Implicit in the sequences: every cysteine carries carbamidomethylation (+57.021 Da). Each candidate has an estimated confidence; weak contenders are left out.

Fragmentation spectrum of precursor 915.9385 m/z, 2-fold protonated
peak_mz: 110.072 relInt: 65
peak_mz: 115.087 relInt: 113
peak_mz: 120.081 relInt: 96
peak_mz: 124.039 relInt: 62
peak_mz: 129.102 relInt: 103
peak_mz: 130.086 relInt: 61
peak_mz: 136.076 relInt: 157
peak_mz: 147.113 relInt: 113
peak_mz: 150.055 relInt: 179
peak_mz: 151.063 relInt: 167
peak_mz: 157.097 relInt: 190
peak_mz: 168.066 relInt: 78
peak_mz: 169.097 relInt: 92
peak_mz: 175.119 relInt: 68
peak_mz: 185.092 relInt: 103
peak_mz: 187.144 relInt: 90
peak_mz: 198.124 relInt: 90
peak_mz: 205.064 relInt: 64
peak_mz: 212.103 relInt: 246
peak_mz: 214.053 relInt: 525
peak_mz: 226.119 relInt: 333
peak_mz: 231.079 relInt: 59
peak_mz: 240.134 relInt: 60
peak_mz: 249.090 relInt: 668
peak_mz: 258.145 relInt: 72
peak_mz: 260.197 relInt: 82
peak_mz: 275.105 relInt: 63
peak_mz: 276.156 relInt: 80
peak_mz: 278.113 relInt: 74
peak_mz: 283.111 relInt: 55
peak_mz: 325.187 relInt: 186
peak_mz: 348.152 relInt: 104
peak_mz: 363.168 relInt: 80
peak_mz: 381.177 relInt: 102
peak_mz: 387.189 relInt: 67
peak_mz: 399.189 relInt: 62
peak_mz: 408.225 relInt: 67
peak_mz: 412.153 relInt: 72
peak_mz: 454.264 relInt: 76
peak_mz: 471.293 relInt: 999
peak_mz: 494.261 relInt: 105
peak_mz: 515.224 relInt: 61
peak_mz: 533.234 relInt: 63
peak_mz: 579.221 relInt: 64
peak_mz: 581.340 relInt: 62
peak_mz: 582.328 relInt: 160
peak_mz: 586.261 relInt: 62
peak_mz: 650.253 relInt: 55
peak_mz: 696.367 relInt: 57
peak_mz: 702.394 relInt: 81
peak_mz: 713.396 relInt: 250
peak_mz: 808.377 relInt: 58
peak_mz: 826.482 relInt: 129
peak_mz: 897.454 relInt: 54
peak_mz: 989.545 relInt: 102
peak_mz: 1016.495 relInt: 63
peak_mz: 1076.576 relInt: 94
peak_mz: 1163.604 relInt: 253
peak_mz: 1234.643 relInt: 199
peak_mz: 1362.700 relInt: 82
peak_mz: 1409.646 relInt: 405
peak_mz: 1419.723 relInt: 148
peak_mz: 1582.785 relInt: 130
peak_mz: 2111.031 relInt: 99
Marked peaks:
129.10  y1-H2O
130.09  y1-NH3
136.08  immonium Y
147.11  y1
185.09  b2-CH4SO
198.12  QP-CO internal
212.10  PN internal
226.12  QP internal
231.08  b2-H2O
249.09  b2
260.20  y2
278.11  YGG internal
325.19  PNI internal
412.15  b3
454.26  y4-NH3
471.29  y4
533.23  b6-CH4SO
579.22  b6-H2O
582.33  y5-NH3
696.37  y6-NH3
713.40  y6
826.48  y7
989.55  y8
1076.58  y9
1163.60  y10
1234.64  y11
1362.70  y13
1419.72  y14
1582.79  y15
Top hit: TM(+15.99)YGGAASSYINQPNIK (almost certain)
Elemental formula: C79H123N21O27S | Matched intensity: 58% | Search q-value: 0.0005

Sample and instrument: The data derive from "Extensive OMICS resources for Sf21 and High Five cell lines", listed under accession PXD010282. The study covers Spodoptera frugiperda and Trichoplusia ni. Sample conditions: strain: Sf21; material: cells; extract: tryptic peptides, high pH reversed-phase prefractionated; method: MaxQuant Andromeda peak list, HCD FTMS. Protease for the digest: trypsin. Multiply charged fragments may be listed at their singly charged m/z, since the data were charge-deconvoluted.